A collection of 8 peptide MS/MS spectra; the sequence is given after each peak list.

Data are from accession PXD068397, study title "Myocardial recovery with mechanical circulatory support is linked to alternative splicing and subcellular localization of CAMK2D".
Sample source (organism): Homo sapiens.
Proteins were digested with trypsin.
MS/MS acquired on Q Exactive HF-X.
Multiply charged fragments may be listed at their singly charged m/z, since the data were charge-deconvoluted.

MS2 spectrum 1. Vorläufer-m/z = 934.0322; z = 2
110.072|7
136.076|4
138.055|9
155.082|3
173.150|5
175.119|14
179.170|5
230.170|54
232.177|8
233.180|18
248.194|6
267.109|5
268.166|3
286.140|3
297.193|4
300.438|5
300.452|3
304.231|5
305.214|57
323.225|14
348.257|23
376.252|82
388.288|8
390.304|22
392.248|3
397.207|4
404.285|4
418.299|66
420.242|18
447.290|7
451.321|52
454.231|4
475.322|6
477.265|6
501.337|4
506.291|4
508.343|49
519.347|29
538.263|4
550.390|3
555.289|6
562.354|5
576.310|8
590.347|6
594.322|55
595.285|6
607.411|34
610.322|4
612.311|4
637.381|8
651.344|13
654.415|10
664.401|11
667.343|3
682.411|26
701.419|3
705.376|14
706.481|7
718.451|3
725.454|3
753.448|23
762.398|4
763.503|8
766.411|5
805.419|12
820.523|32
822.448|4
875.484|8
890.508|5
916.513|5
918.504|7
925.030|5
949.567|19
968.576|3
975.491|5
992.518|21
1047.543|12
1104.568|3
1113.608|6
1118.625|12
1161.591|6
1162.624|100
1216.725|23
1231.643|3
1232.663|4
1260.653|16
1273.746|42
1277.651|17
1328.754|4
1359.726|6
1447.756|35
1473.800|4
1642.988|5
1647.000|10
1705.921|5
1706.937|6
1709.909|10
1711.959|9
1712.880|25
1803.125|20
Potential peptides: {"[TMTpro]-AW[Dioxidation]GPGLEGGVVGK[TMTpro]": "90%"}
Mass error: +0.1 ppm; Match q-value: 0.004; From protein: Filamin-A (FLNA, P21333); Measured neutral mass: 1866.050 Da
Ions assigned:
- int. PGL, 268.166
- tag ion, 305.214
- a1, 348.257
- b1, 376.252
- int. PGLE, 397.207
- y1, 451.321
- int. PGLEG, 454.231
- y2, 508.343
- b2-H2O, 576.310
- b2, 594.322
- y3, 607.411
- y11^2, 637.381
- b3, 651.344
- y4, 706.481
- y5, 763.503
- b5, 805.419
- y6, 820.523
- a6, 890.508
- b6, 918.504
- p-H2O^2, 925.030
- y7, 949.567
- b7, 1047.543
- b8, 1104.568
- b9, 1161.591
- y10, 1216.725
- a10, 1232.663
- b10, 1260.653
- y11, 1273.746
- b11, 1359.726
- y12-H2O, 1473.800

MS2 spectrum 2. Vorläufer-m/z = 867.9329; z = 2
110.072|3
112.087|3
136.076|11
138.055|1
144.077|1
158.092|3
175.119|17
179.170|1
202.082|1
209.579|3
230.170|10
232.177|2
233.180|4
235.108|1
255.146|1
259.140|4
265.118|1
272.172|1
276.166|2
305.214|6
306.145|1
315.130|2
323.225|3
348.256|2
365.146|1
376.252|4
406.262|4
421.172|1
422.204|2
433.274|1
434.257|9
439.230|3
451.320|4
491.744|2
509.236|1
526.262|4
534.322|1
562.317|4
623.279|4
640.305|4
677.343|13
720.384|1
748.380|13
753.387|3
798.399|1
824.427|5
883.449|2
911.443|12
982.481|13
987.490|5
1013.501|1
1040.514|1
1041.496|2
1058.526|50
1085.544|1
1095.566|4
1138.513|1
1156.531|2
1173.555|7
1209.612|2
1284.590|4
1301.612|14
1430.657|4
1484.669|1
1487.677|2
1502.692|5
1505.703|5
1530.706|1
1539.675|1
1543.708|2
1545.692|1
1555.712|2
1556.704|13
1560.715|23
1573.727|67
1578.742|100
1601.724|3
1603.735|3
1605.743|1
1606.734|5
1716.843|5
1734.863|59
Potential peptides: {"[TMTpro]-EQDAYAINSYTR": "99%"}
Mass error: -1.9 ppm; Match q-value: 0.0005; From protein: Acetyl-CoA acetyltransferase, mitochondrial (ACAT1, P24752); Measured neutral mass: 1733.851 Da
Ions assigned:
- Imm-R-NH3, 112.087
- Imm-Y, 136.076
- y1-NH3, 158.092
- y1, 175.119
- y2-NH3, 259.140
- y2, 276.166
- tag ion, 305.214
- int. AYA, 306.145
- int. QDA, 315.130
- int. NSY, 365.146
- a1, 406.262
- int. DAYA, 421.172
- y3-NH3, 422.204
- b1, 434.257
- y3, 439.230
- y4-NH3, 509.236
- y4, 526.262
- a2, 534.322
- b2, 562.317
- y5-NH3, 623.279
- y5, 640.305
- b3, 677.343
- a4, 720.384
- b4, 748.380
- y6, 753.387
- y7, 824.427
- a5, 883.449
- b5, 911.443
- b6, 982.481
- y8, 987.490
- y9-H2O, 1040.514
- y9-NH3, 1041.496
- y9, 1058.526
- b7, 1095.566
- y10-NH3, 1156.531
- y10, 1173.555
- b8, 1209.612
- y11-NH3, 1284.590
- y11, 1301.612
- p, 1734.863

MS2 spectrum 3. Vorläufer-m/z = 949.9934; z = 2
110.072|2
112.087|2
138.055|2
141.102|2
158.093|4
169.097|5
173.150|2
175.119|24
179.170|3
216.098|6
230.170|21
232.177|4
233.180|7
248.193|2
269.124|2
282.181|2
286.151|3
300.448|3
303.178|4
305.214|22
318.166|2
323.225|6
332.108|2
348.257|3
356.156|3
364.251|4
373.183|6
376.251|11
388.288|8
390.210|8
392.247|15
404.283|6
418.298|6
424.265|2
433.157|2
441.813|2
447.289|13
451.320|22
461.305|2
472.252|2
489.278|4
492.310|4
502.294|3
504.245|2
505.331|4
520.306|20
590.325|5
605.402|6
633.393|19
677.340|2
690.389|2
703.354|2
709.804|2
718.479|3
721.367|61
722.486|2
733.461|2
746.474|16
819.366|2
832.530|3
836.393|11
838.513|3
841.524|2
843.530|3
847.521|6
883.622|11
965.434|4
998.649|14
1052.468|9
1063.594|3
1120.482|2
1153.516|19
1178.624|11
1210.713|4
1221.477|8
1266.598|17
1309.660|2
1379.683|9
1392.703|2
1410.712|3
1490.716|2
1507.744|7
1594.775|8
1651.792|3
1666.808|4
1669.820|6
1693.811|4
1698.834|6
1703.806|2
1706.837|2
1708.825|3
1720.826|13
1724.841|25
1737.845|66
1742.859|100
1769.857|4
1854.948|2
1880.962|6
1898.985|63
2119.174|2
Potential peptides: {"[TMTpro]-SQLLTSEDMTVSQR": "99%"}
Mass error: -0.9 ppm; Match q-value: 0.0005; From protein: Extended synaptotagmin-2 (ESYT2, A0FGR8); Measured neutral mass: 1897.972 Da
Ions assigned:
- Imm-R-NH3, 112.087
- y1-NH3, 158.093
- y1, 175.119
- y2-NH3, 286.151
- y2, 303.178
- tag ion, 305.214
- int. SED, 332.108
- a1, 364.251
- y3-NH3, 373.183
- y3, 390.210
- b1, 392.247
- int. TSED, 433.157
- y4-NH3, 472.252
- y4, 489.278
- a2, 492.310
- b2-H2O, 502.294
- b2, 520.306
- y5, 590.325
- b3, 633.393
- y6-H2O, 703.354
- a4, 718.479
- y6, 721.367
- b4, 746.474
- y7-NH3, 819.366
- y7, 836.393
- b5, 847.521
- y8, 965.434
- y9, 1052.468
- b7, 1063.594
- y10, 1153.516
- b8, 1178.624
- y11, 1266.598
- b9, 1309.660
- y12, 1379.683
- b10-H2O, 1392.703
- b10, 1410.712
- y13-NH3, 1490.716
- y13, 1507.744
- p, 1898.985

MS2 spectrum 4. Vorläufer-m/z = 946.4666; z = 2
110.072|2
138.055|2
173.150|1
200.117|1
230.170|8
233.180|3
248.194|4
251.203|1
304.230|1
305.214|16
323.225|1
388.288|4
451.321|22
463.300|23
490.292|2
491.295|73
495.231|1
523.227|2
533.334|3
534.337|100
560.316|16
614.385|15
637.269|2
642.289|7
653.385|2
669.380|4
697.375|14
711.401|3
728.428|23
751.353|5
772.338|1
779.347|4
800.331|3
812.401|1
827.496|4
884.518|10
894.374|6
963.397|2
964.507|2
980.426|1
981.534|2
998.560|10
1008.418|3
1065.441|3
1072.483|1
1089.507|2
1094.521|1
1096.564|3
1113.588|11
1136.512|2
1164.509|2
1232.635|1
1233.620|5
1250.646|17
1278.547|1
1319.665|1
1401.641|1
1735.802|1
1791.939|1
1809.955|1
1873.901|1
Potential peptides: {"[TMTpro]-WC[Trioxidation]HDNGVNYK[TMTpro]": "90%"}
Mass error: +0.4 ppm; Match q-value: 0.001; From protein: Fibronectin (FN1, P02751); Measured neutral mass: 1890.919 Da
Ions assigned:
- Imm-H, 110.072
- tag ion, 305.214
- y1, 451.321
- a1, 463.300
- b1, 491.295
- y2, 614.385
- b2, 642.289
- y3-NH3, 711.401
- y3, 728.428
- a3, 751.353
- b3, 779.347
- y4, 827.496
- y5, 884.518
- b4, 894.374
- a5, 980.426
- y6-NH3, 981.534
- y6, 998.560
- b5, 1008.418
- b6, 1065.441
- y7-NH3, 1096.564
- y7, 1113.588
- a7, 1136.512
- b7, 1164.509
- y8-H2O, 1232.635
- y8-NH3, 1233.620
- y8, 1250.646
- b8, 1278.547
- y9, 1401.641

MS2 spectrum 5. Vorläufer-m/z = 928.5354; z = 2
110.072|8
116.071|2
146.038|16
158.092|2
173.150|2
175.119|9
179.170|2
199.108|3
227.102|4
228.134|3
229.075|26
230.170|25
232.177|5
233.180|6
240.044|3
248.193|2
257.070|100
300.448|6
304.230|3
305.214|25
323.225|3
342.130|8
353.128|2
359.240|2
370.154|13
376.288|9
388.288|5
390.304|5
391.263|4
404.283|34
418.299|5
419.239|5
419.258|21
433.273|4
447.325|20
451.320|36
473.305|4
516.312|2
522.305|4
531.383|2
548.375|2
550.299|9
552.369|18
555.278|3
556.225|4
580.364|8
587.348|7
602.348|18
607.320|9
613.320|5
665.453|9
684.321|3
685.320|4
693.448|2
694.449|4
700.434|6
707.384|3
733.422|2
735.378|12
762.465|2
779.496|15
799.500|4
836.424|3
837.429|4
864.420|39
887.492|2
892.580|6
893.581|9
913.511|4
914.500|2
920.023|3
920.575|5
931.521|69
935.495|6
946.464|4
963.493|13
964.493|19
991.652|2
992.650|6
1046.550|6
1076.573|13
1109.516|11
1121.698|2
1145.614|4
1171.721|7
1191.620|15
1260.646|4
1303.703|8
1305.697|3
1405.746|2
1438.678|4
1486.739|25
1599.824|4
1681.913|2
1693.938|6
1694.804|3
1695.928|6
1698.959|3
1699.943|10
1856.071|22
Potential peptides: {"[TMTpro]-NMGQEVLNLTK[TMTpro] with an M+1 precursor": "99%"}
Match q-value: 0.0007; From protein: Filamin-A-interacting protein 1 (FILIP1, Q7Z7B0); Measured neutral mass: 1855.056 Da (M+1 peak)
Ions assigned:
- tag ion, 305.214
- a1, 391.263
- b1, 419.258
- y1, 451.320
- a2, 522.305
- b2, 550.299
- y2, 552.369
- b3, 607.320
- y3, 665.453
- a4, 707.384
- b4, 735.378
- y4-NH3, 762.465
- y4, 779.496
- a5, 836.424
- a5+i, 837.429
- b5, 864.420
- y5, 892.580
- y5+i, 893.581
- a6, 935.495
- b6-NH3, 946.464
- b6, 963.493
- b6+i, 964.493
- y6, 991.652
- y6+i, 992.650
- b7, 1076.573
- b9, 1303.703

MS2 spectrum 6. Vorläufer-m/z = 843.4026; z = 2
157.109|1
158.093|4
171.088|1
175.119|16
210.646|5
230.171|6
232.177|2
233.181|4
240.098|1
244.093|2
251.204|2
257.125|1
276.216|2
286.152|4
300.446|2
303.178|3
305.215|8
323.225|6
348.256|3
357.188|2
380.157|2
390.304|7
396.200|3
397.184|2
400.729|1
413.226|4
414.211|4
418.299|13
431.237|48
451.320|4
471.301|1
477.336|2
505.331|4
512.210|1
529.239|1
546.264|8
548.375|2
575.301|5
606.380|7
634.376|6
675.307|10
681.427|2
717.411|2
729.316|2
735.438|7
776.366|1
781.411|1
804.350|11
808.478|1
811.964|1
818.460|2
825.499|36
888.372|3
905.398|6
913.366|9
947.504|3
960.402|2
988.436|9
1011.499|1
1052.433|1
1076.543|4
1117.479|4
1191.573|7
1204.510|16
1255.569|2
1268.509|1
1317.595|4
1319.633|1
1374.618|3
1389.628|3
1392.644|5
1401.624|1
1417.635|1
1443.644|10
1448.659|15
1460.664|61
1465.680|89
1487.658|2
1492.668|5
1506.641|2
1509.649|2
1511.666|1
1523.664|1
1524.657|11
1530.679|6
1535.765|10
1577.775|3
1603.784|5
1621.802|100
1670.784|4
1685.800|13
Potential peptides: {"[TMTpro]-LSEM[Oxidation]TEQ[Deamidated]DQQR": "99%"}
Mass error: +0.5 ppm; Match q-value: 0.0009; From protein: Creatine kinase S-type, mitochondrial (CKMT2, P17540); Measured neutral mass: 1684.791 Da
Ions assigned:
- y1-H2O, 157.109
- y1-NH3, 158.093
- y1, 175.119
- y2-NH3, 286.152
- y2, 303.178
- tag ion, 305.215
- a1, 390.304
- y3-H2O, 413.226
- y3-NH3, 414.211
- b1, 418.299
- y3, 431.237
- a2, 477.336
- b2, 505.331
- y4-NH3, 529.239
- y4, 546.264
- a3, 606.380
- b3, 634.376
- y5, 675.307
- b4-CH4SO, 717.411
- b4, 781.411
- y6, 804.350
- b5-CH4SO, 818.460
- y7-NH3, 888.372
- y7, 905.398
- b6-CH4SO, 947.504
- y8-CH4SO, 988.436
- b6, 1011.499
- y8, 1052.433
- b7-CH4SO, 1076.543
- y9-CH4SO, 1117.479
- b8-CH4SO, 1191.573
- y10-CH4SO, 1204.510
- b8, 1255.569
- y10, 1268.509
- b9-CH4SO, 1319.633
- p, 1685.800

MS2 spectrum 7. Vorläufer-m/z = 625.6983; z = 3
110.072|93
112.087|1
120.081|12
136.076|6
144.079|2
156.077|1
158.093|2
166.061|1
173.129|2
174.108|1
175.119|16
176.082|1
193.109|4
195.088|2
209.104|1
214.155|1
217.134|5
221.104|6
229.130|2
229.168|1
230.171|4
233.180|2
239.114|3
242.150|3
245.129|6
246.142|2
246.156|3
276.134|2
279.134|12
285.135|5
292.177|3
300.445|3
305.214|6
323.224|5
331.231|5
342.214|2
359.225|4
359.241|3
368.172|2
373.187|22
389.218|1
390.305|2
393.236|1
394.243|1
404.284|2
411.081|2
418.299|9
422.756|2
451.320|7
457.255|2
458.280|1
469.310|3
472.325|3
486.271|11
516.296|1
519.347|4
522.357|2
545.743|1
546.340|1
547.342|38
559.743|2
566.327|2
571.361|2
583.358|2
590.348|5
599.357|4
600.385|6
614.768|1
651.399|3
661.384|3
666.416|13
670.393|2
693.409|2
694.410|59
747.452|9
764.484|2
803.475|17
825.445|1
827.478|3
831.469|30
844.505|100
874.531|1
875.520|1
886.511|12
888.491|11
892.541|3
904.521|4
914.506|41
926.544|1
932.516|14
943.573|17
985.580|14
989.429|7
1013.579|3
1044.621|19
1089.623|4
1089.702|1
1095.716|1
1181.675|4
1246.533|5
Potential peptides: {"[TMTpro]-LEFHTVPFQLLAR": "99%"}
Mass error: -0.4 ppm; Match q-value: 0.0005; From protein: Galectin-3-binding protein (LGALS3BP, Q08380); Measured neutral mass: 1874.073 Da
Ions assigned:
- Imm-H, 110.072
- Imm-R-NH3, 112.087
- Imm-F, 120.081
- y1-NH3, 158.093
- y1, 175.119
- int. QL-CO, 214.155
- int. PF-CO, 217.134
- int. HT-H2O, 221.104
- y2-NH3, 229.130
- int. HT, 239.114
- int. QL, 242.150
- int. PF, 245.129
- y2, 246.156
- int. FQ, 276.134
- int. FH, 285.135
- tag ion, 305.214
- y3-NH3, 342.214
- y3, 359.241
- int. PFQ, 373.187
- int. FQL, 389.218
- a1, 390.305
- b1, 418.299
- y7^2, 422.756
- y4, 472.325
- int. PFQL, 486.271
- b6^2, 516.296
- a2, 519.347
- b2, 547.342
- y5-NH3, 583.358
- int. PFQLL, 599.357
- y5, 600.385
- a3, 666.416
- int. PFQLLA, 670.393
- b3, 694.410
- y6, 747.452
- a4, 803.475
- y7-NH3, 827.478
- b4, 831.469
- y7, 844.505
- a5, 904.521
- b5-H2O, 914.506
- y8-NH3, 926.544
- b5, 932.516
- y8, 943.573
- b6-H2O, 1013.579
- y9, 1044.621
- y10, 1181.675

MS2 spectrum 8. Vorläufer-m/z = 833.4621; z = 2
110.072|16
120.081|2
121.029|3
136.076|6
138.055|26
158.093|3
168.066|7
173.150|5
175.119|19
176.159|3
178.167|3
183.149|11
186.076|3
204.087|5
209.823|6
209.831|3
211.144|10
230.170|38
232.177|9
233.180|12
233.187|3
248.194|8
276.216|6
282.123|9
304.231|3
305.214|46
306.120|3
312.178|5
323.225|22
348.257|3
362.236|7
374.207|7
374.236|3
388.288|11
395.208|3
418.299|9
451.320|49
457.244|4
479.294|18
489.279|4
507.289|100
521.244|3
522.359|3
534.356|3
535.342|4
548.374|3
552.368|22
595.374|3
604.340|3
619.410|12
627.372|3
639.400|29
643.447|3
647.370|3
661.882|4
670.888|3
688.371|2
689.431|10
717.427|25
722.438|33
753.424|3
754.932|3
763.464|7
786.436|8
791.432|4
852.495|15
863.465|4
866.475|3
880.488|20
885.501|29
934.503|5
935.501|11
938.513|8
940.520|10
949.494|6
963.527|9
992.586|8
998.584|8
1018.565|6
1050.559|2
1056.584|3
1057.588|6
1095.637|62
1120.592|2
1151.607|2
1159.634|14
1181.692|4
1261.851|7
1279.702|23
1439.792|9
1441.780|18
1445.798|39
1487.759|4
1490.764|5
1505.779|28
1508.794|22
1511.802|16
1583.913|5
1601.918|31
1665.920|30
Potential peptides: {"[TMTpro]-W[Oxidation]PLYM[Oxidation]STK[TMTpro]": "90%"}
Mass error: +0.2 ppm; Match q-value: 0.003; From protein: Isocitrate dehydrogenase [NADP], mitochondrial (IDH2, P48735); Measured neutral mass: 1664.910 Da
Ions assigned:
- Imm-Y, 136.076
- tag ion, 305.214
- int. PLY, 374.207
- y1, 451.320
- a1, 479.294
- b1, 507.289
- int. PLYM[Oxidation], 521.244
- y2-H2O, 534.356
- y2-NH3, 535.342
- y2, 552.368
- b2, 604.340
- y3, 639.400
- a3, 689.431
- b3, 717.427
- y4-CH4SO, 722.438
- y4, 786.436
- a4, 852.495
- b4, 880.488
- y5-CH4SO, 885.501
- y5, 949.494
- b5-CH4SO, 963.527
- y6-CH4SO, 998.584
- b6-CH4SO, 1050.559
- y7-CH4SO, 1095.637
- b7-CH4SO, 1151.607
- y7, 1159.634
- p, 1665.920